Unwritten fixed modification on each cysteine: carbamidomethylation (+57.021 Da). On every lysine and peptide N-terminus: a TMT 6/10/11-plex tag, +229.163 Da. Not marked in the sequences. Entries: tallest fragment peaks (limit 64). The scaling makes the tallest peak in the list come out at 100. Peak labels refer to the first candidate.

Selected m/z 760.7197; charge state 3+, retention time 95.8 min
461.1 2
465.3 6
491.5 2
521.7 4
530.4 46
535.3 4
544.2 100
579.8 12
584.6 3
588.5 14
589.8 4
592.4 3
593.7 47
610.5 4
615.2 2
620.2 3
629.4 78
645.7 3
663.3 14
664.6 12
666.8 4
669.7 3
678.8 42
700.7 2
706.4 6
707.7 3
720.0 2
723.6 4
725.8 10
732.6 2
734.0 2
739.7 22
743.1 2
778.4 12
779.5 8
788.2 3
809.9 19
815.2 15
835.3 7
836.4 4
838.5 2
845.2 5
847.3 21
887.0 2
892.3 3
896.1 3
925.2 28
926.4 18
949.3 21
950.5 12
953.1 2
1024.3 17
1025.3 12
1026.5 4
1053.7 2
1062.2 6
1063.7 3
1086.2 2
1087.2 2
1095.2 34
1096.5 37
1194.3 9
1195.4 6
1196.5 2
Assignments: y6 663.3, y7 778.4, y8 925.2, y9 1024.3, y10 1095.2, y11 1194.3, b4 706.4, b5 835.3, b6 892.3, b7 949.3, b8^2+ 544.2, b9^2+ 593.7, b11^2+ 678.8, b13^2+ 809.9, y7 iso1 779.5, b5 iso1 836.4, b7 iso1 950.5, y9 iso1 1025.3, y11 iso1 1195.4
Potential peptides:
1. FLSEEGGHVAVFDATNTTR | 0.99
Elemental formula: C97[13C]4H155N26[15N]O33
Theoretical neutral mass: 2279.1385 Da
Intensity explained: 51%
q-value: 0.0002
Source protein: 6-phosphofructo-2-kinase/fructose-2,6-bisphosphatase 4 (PFKFB4, Q16877)
Species: Homo sapiens
Observed mass: 2279.137 Da
Residues whose order the peaks leave open: F1-E4, A14-R19

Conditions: Sample origin: Homo sapiens. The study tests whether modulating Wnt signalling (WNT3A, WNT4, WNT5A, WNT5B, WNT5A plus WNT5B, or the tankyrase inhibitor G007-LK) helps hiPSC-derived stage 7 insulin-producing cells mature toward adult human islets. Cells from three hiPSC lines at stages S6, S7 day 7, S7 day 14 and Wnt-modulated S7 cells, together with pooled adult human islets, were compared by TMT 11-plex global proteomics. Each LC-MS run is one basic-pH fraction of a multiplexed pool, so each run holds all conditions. Peptides were produced with trypsin as the protease. Data were collected with CID fragmentation on Orbitrap Fusion. Fragment masses are of low resolution, good to about 0.5 m/z.